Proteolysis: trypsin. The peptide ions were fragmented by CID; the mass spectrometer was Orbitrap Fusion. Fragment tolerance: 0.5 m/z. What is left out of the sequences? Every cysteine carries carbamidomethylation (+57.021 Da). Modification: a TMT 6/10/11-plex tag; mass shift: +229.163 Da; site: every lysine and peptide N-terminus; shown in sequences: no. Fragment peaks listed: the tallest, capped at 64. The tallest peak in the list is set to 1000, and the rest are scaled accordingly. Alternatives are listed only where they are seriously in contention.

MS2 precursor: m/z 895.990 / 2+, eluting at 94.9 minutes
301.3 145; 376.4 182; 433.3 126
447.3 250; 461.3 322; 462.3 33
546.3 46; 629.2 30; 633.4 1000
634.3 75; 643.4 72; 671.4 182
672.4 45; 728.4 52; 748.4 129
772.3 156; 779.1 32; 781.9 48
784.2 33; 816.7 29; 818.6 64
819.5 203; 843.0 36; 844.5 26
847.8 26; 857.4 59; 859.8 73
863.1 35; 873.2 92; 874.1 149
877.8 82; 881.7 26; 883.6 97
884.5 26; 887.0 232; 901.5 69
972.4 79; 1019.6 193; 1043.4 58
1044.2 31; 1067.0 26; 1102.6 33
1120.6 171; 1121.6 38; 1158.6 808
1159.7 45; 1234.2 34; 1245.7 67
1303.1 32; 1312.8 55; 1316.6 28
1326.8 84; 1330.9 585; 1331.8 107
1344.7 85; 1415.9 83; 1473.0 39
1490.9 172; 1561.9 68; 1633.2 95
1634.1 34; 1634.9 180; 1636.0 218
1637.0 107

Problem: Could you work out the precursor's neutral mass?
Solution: The m/z less the proton mass (1.00728), all multiplied by 2, is 1789.965 Da.

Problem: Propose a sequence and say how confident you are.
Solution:
* ACPLTEAADSVAK - secure

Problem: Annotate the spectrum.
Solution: y4 at 633.4, b9 at 1158.6, y11 at 1330.9, b2 at 461.3, y2 at 447.3, parent-H2O++ at 887.0, y6 at 819.5, y8 at 1019.6, y1 at 376.4, b4 at 671.4, y12 at 1490.9, y9 at 1120.6, b5 at 772.3, b1 at 301.3, y5 at 748.4, a2 at 433.3, y11 isotope at 1331.8, b6-H2O at 883.6, b11 at 1344.7, b11-H2O at 1326.8, b12 at 1415.9, b7 at 972.4, y4 isotope at 634.3, a4 at 643.4, b6 at 901.5, b10 at 1245.7, b8 at 1043.4, y11-H2O at 1312.8, y3 at 546.3, b4 isotope at 672.4, b9 isotope at 1159.7, y9 isotope at 1121.6, b2 isotope at 462.3, y9-H2O at 1102.6, b6-H2O isotope at 884.5

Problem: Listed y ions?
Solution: y1, y2, y3, y4, y5, y6, y8, y9, y11 and y12.